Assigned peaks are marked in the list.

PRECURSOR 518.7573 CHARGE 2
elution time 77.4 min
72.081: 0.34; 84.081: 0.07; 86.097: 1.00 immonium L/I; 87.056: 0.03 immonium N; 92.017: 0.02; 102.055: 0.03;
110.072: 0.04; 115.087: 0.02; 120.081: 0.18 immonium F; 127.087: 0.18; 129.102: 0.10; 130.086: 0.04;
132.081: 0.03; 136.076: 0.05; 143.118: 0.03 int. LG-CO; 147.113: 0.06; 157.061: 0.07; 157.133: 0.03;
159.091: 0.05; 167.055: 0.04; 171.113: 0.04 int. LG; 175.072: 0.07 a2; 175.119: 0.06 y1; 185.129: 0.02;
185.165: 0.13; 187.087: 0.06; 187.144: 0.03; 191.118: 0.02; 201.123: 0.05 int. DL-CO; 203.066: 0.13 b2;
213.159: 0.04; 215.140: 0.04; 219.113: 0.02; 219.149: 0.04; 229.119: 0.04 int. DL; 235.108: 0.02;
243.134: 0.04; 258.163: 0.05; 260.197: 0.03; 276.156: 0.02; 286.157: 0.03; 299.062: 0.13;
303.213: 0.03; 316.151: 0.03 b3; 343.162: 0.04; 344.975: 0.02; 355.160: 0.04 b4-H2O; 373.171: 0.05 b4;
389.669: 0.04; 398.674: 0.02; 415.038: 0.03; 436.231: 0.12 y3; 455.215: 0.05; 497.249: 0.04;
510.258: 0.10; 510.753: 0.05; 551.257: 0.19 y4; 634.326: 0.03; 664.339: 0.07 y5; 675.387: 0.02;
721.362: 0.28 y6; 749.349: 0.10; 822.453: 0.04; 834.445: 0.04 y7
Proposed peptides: {"SDLGIDFNR": "almost certain, 99%"}
Mods: none; Formula: C44H69N13O16; Precursor mass error: +1.5 ppm; Explained intensity: 50%; Bond coverage: 6 of 8; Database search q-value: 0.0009; Species: Nematostella vectensis; Neutral mass: 1035.500 Da

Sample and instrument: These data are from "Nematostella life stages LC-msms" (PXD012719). Source species: Nematostella vectensis. Enzyme used for proteolysis: trypsin. Acquisition: HCD on Q Exactive.